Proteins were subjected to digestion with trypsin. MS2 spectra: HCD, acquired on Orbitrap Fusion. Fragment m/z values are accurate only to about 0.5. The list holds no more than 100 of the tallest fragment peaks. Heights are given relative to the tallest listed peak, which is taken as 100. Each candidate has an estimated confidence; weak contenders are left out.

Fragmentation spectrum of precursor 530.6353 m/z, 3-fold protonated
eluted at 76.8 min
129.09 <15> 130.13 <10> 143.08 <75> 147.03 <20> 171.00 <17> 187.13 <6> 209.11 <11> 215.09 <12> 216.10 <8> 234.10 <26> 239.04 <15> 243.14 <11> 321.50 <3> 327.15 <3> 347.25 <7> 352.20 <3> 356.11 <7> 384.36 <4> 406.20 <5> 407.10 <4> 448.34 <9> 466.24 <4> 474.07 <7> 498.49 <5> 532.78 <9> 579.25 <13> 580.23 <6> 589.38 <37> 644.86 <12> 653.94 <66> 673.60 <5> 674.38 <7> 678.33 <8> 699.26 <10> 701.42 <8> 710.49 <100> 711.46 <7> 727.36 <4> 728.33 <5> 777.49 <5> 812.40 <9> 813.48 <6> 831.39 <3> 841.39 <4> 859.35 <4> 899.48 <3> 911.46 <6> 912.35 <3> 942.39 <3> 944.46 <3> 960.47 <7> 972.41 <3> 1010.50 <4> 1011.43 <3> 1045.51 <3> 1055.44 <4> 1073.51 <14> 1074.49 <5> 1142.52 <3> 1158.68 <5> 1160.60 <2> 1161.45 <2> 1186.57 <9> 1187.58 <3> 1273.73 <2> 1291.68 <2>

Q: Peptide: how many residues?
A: Residue count: 14.

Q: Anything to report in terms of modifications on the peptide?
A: No, none to report.

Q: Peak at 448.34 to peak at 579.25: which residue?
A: The residue mass of methionine (M) is 131.04, which matches the gap of 130.91.

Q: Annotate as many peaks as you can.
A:
  147.03 y1+
  234.10 y2+
  347.25 y3+
  448.34 y4+
  579.25 y5+
  532.78 y9++
  589.38 y10++
  653.94 y11++
  710.49 y12++
  171.00 b2+
  1142.52 b10+
  129.09 y1-H2O+
  674.38 y6-H2O+
  960.47 y8-NH3+
  1160.60 y10-NH3+
  644.86 y11-H2O++
  701.42 y12-H2O++
  143.08 a2+
  1161.45 y10-NH3+ iso1

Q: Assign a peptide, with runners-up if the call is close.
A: GIIELSRELMTISK
Match probability: 0.99

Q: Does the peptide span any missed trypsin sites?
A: 1; cleavage was missed after R7.

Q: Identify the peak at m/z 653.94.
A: The peak at m/z 653.94 comes from y11++, that is, the last 11 residues (ELSRELMTISK), charge 2+.

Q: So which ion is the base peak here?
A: The peak at m/z 710.49 is assigned to y12++, which represents the last 12 residues (IELSRELMTISK), charge 2+.